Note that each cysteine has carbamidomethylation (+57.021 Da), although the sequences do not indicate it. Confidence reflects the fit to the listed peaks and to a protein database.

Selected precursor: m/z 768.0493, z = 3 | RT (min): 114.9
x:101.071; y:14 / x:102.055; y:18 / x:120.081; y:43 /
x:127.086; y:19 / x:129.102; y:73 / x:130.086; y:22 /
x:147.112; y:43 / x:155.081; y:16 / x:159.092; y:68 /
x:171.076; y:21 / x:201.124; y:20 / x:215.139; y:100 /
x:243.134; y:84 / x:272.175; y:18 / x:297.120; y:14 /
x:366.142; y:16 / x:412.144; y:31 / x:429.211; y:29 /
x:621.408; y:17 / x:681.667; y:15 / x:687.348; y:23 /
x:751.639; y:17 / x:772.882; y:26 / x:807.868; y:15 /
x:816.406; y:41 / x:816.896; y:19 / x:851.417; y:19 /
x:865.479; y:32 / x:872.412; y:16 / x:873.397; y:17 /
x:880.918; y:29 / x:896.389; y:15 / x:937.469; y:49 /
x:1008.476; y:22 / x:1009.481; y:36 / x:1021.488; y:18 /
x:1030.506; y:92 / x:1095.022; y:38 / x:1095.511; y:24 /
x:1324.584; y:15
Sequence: IEWLESHQDADIEDFKAKK (confident, 99%)
Modifications: none; Calculated mass: 2301.1277 Da; Matched intensity: 70%; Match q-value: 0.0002; Protein: Endoplasmic reticulum chaperone BiP (HSPA5, P11021); Position in protein: 602-620; Neutral mass: 2301.126 Da
Annotated peaks:
x:101.071; y:14; annotation:imm. Q / x:102.055; y:18; annotation:imm. E / x:120.081; y:43; annotation:imm. F /
x:127.086; y:19; annotation:? / x:129.102; y:73; annotation:y1-H2O / x:130.086; y:22; annotation:y1-NH3 /
x:147.112; y:43; annotation:y1 / x:155.081; y:16; annotation:? / x:159.092; y:68; annotation:imm. W /
x:171.076; y:21; annotation:? / x:201.124; y:20; annotation:? / x:215.139; y:100; annotation:a2 /
x:243.134; y:84; annotation:b2 / x:272.175; y:18; annotation:? / x:297.120; y:14; annotation:? /
x:366.142; y:16; annotation:? / x:412.144; y:31; annotation:? / x:429.211; y:29; annotation:b3 /
x:621.408; y:17; annotation:y5 / x:681.667; y:15; annotation:? / x:687.348; y:23; annotation:? /
x:751.639; y:17; annotation:? / x:772.882; y:26; annotation:y13++ / x:807.868; y:15; annotation:? /
x:816.406; y:41; annotation:y14++ / x:816.896; y:19; annotation:? / x:851.417; y:19; annotation:? /
x:865.479; y:32; annotation:y7 / x:872.412; y:16; annotation:y15-NH3++ / x:873.397; y:17; annotation:? /
x:880.918; y:29; annotation:y15++ / x:896.389; y:15; annotation:? / x:937.469; y:49; annotation:y16++ /
x:1008.476; y:22; annotation:? / x:1009.481; y:36; annotation:? / x:1021.488; y:18; annotation:y17-H2O++ /
x:1030.506; y:92; annotation:y17++ / x:1095.022; y:38; annotation:y18++ / x:1095.511; y:24; annotation:? /
x:1324.584; y:15; annotation:b11

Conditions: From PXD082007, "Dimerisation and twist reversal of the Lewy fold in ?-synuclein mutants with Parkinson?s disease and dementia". The sample was obtained from Homo sapiens. Sample details: material: brain; extract: sarkosyl-insoluble fraction; method: label-free LC-MS/MS, Q Exactive Plus. Digestion was done with trypsin. Which fragmentation method? HCD.